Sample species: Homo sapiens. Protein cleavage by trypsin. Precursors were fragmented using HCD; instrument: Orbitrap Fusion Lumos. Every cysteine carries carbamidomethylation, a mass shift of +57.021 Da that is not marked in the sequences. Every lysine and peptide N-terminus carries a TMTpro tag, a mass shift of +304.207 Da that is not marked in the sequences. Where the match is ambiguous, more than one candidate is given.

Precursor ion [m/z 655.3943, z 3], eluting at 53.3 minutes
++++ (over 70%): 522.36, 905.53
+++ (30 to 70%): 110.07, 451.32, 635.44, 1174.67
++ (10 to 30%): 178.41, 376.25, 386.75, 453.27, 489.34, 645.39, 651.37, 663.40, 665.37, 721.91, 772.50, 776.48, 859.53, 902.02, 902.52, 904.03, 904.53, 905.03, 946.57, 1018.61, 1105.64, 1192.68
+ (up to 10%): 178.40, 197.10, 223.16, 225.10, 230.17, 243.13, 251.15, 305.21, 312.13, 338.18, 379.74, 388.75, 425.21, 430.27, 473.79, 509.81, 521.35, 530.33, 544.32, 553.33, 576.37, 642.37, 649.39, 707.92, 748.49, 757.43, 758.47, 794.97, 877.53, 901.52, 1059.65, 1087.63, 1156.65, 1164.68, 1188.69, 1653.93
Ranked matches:
* ALSSLELSSHLAK [near certain, 99%]
PTMs: only the fixed ones
Precursor mass error: +0.6 ppm
Intensity explained: 80%
Protein: Condensin complex subunit 3 (NCAPG, Q9BPX3)
Residues the ladder does not order: none
What each peak is: 110.07 [Imm-H], 197.10 [internal SH-28], 223.16 [internal HL-28], 225.10 [internal SH], 243.13 [internal LE], 251.15 [internal HL], 305.21 [whole tag], 312.13 [internal SSH], 338.18 [internal SHL], 376.25 [b1], 386.75 [y4^2], 425.21 [internal LSSH], 430.27 [y5^2], 451.32 [y1], 473.79 [y6^2], 489.34 [b2], 522.36 [y2], 530.33 [y7^2], 576.37 [b3], 635.44 [y3], 645.39 [b4-18], 649.39 [prec-18^3], 663.40 [b4], 665.37 [b10^2], 721.91 [b11^2], 748.49 [a5], 757.43 [b12^2], 758.47 [b5-18], 772.50 [y4], 776.48 [b5], 794.97 [y12^2], 859.53 [y5], 877.53 [a6], 905.53 [b6], 946.57 [y6], 1018.61 [b7], 1059.65 [y7], 1087.63 [b8-18], 1105.64 [b8], 1164.68 [a9], 1174.67 [b9-18], 1188.69 [y8], 1192.68 [b9]